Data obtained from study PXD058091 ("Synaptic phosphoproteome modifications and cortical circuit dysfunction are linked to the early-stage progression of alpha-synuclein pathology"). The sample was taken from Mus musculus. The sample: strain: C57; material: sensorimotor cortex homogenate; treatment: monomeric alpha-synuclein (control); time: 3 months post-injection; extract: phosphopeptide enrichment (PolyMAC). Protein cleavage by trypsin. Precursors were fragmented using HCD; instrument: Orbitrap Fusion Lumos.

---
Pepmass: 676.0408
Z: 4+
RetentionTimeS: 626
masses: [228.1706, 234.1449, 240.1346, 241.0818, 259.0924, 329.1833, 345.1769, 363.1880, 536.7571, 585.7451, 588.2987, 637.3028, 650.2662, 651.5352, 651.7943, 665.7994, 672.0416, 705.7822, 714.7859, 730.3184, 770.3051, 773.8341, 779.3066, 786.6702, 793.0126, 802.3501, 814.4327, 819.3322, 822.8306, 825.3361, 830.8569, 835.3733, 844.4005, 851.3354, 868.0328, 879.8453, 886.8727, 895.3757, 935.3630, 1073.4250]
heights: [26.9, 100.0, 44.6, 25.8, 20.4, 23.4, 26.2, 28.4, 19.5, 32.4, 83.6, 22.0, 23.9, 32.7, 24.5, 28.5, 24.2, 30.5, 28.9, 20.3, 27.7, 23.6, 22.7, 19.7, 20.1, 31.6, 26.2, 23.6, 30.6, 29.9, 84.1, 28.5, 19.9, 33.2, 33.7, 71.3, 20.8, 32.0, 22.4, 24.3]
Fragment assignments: nothing assigned
Top hit: not identified
Measured neutral mass: 2700.134 Da